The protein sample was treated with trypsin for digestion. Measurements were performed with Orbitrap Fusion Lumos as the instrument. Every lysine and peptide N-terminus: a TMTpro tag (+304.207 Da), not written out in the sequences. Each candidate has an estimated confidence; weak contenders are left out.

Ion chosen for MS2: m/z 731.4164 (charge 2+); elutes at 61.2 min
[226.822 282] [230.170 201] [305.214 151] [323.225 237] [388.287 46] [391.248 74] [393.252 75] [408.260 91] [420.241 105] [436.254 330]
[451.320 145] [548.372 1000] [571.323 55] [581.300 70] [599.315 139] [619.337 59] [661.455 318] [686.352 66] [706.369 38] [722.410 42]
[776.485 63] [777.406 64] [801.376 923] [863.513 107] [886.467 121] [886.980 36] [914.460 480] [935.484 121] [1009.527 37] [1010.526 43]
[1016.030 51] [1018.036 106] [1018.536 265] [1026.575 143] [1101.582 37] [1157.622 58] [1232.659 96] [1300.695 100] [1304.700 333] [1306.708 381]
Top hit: MYSDLPK
Estimated confidence: high, 99%
PTMs: only the fixed ones | Molecular formula: C54[13C]14H110N10[15N]4O18S | Mass error: -0.8 ppm | Matched intensity: 59% | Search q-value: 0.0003 | Observed mass: 1460.818 Da | Order not fixed by the main ion series: none
Interpreted peaks: cleaved tag (305.214), a1 (408.260), b1 (436.254), y1 (451.320), y2 (548.372), a2 (571.323), b2 (599.315), y3 (661.455), b3 (686.352), prec-H2O++ (722.410), y4 (776.485), b4 (801.376), y5 (863.513), a5 (886.467), b5 (914.460), y6 (1026.575)